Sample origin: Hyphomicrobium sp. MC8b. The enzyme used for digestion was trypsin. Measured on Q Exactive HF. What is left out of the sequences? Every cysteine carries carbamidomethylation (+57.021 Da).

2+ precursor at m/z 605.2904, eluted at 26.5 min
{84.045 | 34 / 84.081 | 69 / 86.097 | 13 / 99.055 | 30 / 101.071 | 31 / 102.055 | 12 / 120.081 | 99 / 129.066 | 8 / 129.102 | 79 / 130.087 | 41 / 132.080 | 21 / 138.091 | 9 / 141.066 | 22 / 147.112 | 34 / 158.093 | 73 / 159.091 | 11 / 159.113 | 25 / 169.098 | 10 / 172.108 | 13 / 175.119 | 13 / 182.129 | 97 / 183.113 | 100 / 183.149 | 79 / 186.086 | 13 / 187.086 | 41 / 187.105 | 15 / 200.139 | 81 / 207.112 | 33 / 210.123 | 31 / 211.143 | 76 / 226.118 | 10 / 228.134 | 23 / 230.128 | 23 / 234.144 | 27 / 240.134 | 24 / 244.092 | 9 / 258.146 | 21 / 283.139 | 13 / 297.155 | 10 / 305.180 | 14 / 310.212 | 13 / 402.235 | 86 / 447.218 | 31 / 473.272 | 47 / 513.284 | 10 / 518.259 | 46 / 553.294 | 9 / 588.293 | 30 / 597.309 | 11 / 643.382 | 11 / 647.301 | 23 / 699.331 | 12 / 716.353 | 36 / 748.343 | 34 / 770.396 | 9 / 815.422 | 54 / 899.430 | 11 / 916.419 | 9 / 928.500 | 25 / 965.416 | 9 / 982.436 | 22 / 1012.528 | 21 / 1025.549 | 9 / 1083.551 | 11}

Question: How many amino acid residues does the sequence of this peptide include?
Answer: 11 amino acid residues.

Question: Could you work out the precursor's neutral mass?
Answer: Subtract 1.00728 from the m/z and multiply the result by 2: 1208.566 Da.

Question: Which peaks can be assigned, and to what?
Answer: 147.11 y1 +K | 447.22 y4 +GNE | 518.26 y5 +A | 647.30 y6 +E | 748.34 y7 +T | 982.44 y9 +SF | 228.13 b2 +QV | 129.10 y1-H2O | 130.09 y1-NH3 | 258.15 y2-H2O | 965.42 y9-NH3 | 210.12 b2-H2O | 297.16 b3-H2O | 916.42 b9-H2O | 101.07 a1 | 200.14 a2 | 84.05 imm. E-H2O | 84.08 imm. K-NH3 | 102.06 imm. E | 120.08 imm. F

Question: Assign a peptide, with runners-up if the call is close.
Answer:
1. QVSFTEAGNEK: 0.99